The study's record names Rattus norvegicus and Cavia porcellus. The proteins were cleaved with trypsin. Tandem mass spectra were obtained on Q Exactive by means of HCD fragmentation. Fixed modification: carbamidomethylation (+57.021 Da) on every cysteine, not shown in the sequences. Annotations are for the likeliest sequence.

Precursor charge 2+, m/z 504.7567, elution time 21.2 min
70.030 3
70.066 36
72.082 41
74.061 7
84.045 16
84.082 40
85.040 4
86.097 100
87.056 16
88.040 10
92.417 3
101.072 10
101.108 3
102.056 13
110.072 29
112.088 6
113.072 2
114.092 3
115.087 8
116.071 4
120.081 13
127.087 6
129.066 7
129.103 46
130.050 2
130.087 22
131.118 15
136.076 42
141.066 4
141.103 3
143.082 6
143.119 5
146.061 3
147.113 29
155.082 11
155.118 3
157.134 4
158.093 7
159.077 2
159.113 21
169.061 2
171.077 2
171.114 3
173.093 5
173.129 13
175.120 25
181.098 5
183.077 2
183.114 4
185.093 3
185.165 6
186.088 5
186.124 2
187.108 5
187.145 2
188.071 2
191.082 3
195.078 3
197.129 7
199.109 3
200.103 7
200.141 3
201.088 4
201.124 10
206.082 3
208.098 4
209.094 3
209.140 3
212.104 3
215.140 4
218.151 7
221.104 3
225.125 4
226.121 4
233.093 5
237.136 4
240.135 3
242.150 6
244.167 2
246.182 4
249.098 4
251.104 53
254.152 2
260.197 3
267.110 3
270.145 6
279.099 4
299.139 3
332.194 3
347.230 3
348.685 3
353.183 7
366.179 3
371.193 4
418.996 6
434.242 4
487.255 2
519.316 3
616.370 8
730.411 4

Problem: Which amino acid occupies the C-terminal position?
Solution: K, lysine.

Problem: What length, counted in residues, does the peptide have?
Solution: Number of residues: 9.

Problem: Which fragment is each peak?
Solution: 70.066 -> immonium P; 72.082 -> immonium V; 74.061 -> immonium T; 84.082 -> immonium K-NH3; 87.056 -> immonium N; 88.040 -> a1; 101.108 -> immonium K; 129.103 -> y1-H2O; 130.087 -> y1-NH3; 136.076 -> immonium Y; 147.113 -> y1; 201.124 -> y4-NH3++; 246.182 -> y2; 251.104 -> a2; 270.145 -> internal PTA; 279.099 -> b2; 347.230 -> y3; 371.193 -> internal PTAT; 519.316 -> y5; 616.370 -> y6; 730.411 -> y7

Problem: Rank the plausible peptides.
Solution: DYNPTATVK
Estimated confidence: confident